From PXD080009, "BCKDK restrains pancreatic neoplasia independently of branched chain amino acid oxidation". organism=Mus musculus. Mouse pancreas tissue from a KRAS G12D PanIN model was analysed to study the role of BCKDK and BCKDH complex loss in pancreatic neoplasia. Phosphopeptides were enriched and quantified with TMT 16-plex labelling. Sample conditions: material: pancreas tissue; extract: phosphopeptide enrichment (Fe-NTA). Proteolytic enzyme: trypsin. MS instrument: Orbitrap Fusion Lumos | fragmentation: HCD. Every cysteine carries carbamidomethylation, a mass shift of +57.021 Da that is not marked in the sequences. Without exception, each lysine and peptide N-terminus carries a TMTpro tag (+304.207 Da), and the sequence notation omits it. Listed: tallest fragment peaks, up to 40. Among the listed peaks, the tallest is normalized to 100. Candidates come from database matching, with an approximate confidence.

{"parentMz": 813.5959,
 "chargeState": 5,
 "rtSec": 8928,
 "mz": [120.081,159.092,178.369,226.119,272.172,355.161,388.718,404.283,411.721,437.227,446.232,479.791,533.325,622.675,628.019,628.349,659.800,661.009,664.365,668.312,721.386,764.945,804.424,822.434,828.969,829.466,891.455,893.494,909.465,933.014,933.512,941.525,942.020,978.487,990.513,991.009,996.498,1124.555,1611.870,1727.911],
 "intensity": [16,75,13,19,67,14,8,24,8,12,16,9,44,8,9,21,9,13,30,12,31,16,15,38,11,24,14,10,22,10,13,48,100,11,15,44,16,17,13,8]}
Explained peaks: 272.172 y2; 990.513 y14(2+); 404.283 b1; 533.325 b2; 664.365 b3; 721.386 b4; 822.434 b5; 909.465 b6; 996.498 b7; 1124.555 b8; 479.791 y6-98(2+); 828.969 y12-98(2+); 941.525 y14-98(2+); 804.424 b5-18; 891.455 b6-18; 978.487 b7-18; 226.119 int PQ; 355.161 int PQE; 159.092 W immonium; 942.020 y14-98(2+) isotope
Candidate peptides:
1. VEMGTSSQNDVDMSWIPQETLNQINKAS(ph)PR [0.90]
Chemical formula: C157[13C]14H278N43[15N]4O60PS2
Calculated monoisotopic mass: 4062.9677 Da
Precursor error: -6.0 ppm
Observed mass: 4062.943 Da